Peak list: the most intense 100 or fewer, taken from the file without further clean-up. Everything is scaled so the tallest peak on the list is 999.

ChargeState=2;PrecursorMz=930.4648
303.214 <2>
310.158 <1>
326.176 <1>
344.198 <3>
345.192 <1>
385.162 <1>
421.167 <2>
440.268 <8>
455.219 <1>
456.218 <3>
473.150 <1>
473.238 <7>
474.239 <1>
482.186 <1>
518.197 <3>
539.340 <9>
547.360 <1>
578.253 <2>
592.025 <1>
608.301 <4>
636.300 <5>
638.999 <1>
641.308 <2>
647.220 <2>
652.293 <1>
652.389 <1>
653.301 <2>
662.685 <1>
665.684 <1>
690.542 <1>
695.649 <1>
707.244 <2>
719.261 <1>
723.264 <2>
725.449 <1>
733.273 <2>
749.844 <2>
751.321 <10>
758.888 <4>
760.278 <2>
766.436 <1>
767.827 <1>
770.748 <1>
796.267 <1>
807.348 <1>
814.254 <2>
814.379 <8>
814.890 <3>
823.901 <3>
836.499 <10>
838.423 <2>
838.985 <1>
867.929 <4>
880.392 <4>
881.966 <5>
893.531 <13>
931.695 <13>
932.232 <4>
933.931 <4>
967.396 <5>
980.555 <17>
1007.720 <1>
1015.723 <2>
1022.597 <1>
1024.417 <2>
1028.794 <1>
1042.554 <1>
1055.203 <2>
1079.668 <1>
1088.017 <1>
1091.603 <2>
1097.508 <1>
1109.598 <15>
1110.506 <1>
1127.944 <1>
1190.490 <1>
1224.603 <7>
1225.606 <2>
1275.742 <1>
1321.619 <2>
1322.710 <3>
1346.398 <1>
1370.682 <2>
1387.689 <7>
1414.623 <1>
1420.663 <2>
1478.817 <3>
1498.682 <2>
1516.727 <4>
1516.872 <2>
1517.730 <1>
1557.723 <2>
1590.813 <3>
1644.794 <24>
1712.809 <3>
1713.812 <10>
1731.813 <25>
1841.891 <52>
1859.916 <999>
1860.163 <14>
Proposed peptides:
- SKQEYDESGPSIVHRK 90%
Precursor error: -1.2 ppm
Matched intensity: 83%
Annotated peaks: 303.214 (y2); 326.176 (b3-H2O); 440.268 (y3); 455.219 (b4-H2O); 473.238 (b4); 474.239 (b4 isotope); 539.340 (y4); 608.301 (a5); 636.300 (b5); 652.293 (b12-H2O^2); 751.321 (b6); 814.379 (y14-NH3^2); 836.499 (y7); 893.531 (y8); 967.396 (b8); 980.555 (y9); 1024.417 (b9); 1091.603 (y10-H2O); 1109.598 (y10); 1190.490 (b11-H2O); 1370.682 (y12-NH3); 1387.689 (y12); 1420.663 (b13); 1516.727 (y13); 1517.730 (y13 isotope); 1557.723 (b14); 1644.794 (y14); 1713.812 (b15); 1859.916 (p)

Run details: In terms of species, the sample is from Mus musculus. The experiment did not involve protease digestion of the sample. MS/MS acquired on timsTOF Pro.